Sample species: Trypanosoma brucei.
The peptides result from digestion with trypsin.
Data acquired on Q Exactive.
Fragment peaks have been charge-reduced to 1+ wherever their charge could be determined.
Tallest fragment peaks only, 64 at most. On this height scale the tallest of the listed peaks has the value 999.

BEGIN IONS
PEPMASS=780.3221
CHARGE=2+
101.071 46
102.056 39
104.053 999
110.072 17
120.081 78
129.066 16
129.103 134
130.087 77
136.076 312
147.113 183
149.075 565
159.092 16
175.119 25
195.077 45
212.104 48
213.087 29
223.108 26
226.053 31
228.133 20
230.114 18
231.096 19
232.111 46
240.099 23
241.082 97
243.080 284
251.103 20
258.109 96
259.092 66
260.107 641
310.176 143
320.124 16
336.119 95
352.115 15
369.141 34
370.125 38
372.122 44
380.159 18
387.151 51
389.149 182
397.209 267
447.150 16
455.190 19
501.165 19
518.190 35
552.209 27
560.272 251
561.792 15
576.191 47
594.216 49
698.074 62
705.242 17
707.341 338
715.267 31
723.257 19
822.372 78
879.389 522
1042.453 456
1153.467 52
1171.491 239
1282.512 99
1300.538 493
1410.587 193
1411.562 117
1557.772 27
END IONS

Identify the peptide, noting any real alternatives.
MQEEYGDFYSYK (secure)

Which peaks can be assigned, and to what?
147.113 = y1, 310.176 = y2, 397.209 = y3, 560.272 = y4, 707.341 = y5, 822.372 = y6, 879.389 = y7, 1042.453 = y8, 1171.491 = y9, 1300.538 = y10, 260.107 = b2, 389.149 = b3, 518.190 = b4, 129.103 = y1-H2O, 130.087 = y1-NH3, 1410.587 = y11-H2O, 1411.562 = y11-NH3, 243.080 = b2-NH3, 372.122 = b3-NH3, 501.165 = b4-NH3, 232.111 = a2, 223.108 = int. YS-CO, 230.114 = int. QE-CO, 231.096 = int. EE-CO, 240.099 = int. QE-H2O, 241.082 = int. EE-H2O, 251.103 = int. YS, 258.109 = int. QE, 259.092 = int. EE, 320.124 = int. GDF, 336.119 = int. YGD, 369.141 = int. QEE-H2O, 387.151 = int. QEE, 101.071 = imm. Q, 102.056 = imm. E, 104.053 = imm. M, 120.081 = imm. F, 136.076 = imm. Y

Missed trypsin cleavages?
None were missed.